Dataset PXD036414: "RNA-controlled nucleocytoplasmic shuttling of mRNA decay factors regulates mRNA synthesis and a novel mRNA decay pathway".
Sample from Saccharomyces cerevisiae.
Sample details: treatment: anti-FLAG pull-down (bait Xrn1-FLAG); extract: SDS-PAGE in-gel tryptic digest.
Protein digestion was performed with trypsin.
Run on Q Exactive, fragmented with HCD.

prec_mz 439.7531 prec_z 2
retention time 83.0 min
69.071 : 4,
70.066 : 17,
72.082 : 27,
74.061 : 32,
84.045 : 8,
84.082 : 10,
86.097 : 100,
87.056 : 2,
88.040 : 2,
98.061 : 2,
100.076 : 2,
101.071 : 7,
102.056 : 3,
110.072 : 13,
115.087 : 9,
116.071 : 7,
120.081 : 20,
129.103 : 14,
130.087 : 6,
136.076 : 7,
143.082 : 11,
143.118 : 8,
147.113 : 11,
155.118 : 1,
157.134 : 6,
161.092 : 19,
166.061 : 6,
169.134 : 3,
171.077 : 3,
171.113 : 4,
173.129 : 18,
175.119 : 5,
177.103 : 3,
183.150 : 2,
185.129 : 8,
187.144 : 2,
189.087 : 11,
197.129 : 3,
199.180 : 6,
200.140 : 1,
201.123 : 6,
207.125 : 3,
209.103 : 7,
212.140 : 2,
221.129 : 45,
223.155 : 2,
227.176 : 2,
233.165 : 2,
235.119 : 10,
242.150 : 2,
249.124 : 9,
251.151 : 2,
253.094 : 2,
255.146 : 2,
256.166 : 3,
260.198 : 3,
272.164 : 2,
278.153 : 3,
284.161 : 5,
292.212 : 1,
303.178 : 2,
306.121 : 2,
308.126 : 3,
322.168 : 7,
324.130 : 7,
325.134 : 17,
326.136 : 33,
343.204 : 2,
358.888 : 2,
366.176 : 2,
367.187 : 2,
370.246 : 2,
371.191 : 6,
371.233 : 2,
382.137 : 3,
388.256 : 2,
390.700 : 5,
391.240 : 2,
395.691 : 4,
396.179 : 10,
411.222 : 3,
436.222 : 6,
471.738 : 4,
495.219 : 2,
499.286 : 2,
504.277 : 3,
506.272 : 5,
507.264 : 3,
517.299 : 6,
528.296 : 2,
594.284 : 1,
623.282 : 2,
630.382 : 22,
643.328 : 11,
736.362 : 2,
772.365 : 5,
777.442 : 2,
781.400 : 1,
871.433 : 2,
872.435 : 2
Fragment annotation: a1 (74.061) | imm. E-H2O (84.045) | imm. K-NH3 (84.082) | imm. L/I (86.097) | imm. Q (101.071) | imm. E (102.056) | imm. F (120.081) | y1-H2O (129.103) | y1-NH3 (130.087) | y1 (147.113) | a2 (221.129) | b2 (249.124) | y2 (260.198) | y3-H2O (370.246) | int. LEQ (371.191) | y3-NH3 (371.233) | y3 (388.256) | y4-H2O (499.286) | y4 (517.299) | y5 (630.382)
Possible sequences:
1. TFLEQLK 99%
Modifications: none
Chemical formula: C41H67N9O12
Calculated monoisotopic mass: 877.4909 Da
Precursor error: +0.8 ppm
Explained intensity: 42%
Bonds covered: 5 of 6
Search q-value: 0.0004
Protein: Sister chromatid cohesion protein PDS5 (PDS5, Q04264)
Protein's organism: Saccharomyces cerevisiae
Precursor neutral mass: 877.492 Da
Another precursor seems to contribute: TSIAAVEDHIMK, charge 3, m/z 438.90; its peaks: b2 (189.087) | y2 (278.153) | y3 (391.240) | y4 (528.296) | y5 (643.328) | y6 (772.365) | y7 (871.433)